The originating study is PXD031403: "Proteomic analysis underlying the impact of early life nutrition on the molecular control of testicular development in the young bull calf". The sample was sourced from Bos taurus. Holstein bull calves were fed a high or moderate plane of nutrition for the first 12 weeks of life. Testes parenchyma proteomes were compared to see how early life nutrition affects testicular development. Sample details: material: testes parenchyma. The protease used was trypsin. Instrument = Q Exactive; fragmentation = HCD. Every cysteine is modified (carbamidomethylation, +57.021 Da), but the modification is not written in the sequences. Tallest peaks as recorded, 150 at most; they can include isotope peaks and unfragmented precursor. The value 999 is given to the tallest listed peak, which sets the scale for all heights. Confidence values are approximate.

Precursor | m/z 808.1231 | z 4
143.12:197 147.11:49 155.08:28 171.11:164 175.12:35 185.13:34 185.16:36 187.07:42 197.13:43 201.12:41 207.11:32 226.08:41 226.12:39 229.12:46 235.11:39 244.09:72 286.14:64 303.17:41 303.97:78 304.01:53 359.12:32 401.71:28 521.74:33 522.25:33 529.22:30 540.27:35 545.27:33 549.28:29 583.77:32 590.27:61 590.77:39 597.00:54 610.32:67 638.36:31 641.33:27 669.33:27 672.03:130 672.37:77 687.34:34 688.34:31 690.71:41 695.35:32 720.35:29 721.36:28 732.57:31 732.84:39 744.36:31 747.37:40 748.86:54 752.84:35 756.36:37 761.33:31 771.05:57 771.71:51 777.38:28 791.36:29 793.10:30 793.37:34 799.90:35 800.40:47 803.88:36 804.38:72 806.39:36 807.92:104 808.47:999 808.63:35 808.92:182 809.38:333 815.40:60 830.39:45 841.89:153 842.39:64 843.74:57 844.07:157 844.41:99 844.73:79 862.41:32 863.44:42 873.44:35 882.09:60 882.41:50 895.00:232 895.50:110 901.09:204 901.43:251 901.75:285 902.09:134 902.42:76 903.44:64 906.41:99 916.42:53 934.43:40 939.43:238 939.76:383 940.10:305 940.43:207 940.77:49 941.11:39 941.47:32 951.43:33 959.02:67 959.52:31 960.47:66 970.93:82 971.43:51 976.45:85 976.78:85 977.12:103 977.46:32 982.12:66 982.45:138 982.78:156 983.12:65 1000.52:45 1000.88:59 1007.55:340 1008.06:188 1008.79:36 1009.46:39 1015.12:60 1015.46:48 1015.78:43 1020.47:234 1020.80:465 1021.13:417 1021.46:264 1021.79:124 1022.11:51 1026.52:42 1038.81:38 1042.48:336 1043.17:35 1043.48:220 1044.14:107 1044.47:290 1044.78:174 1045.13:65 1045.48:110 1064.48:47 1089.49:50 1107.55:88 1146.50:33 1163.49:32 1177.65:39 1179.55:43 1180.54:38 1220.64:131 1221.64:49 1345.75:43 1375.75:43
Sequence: VADQDGDSMATREELTAFLHPEEFPHMR
Estimated confidence: high, 99%
Mods: none
Molecular formula: C138H209N39O47S2
Calculated mass: 3228.4604 Da
Intensity explained: 45%
Cleavages seen: 16 of 27
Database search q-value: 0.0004
Source protein: Reticulocalbin-3 (RCN3, Q2KJ39)
Residues: 174-201
Protein's organism: Bos taurus
Precursor neutral mass: 3228.463 Da
Order taken from the database: S8-M9, T11-L15, T16-A17, F18-L19, P21-E23, P25-M27
Annotated peaks: a2+ at 143.12; b2+ at 171.11; y1+ at 175.12; b3+ at 286.14; int(DQD) at 359.12; y8++ at 521.74; y8++ M+1 at 522.25; b5+ at 529.22; y4+ at 540.27; y9++ at 590.27; y9++ M+1 at 590.77; y5+ at 687.34; y5+ M+1 at 688.34; y11++ at 720.35; y18+++ at 747.37; y19+++ at 771.05; parent-NH3++++ at 803.88; y13++ at 806.39; y21+++ at 843.74; y21+++ M+1 at 844.07; y21+++ M+2 at 844.41; y21+++ M+3 at 844.73; y22+++ at 882.09; y23+++ at 901.09; y23+++ M+1 at 901.43; y23+++ M+2 at 901.75; y23+++ M+3 at 902.09; y24+++ at 939.43; y24+++ M+1 at 939.76; y24+++ M+2 at 940.10; y24+++ M+3 at 940.43; y25+++ at 982.12; y25+++ M+1 at 982.45; y25+++ M+2 at 982.78; y25+++ M+3 at 983.12; y26+++ at 1020.47; y26+++ M+1 at 1020.80; y26+++ M+2 at 1021.13; y26+++ M+3 at 1021.46; y8+ at 1042.48; y8+ M+1 at 1043.48; y27+++ at 1044.14; y27+++ M+1 at 1044.47; y9+ at 1179.55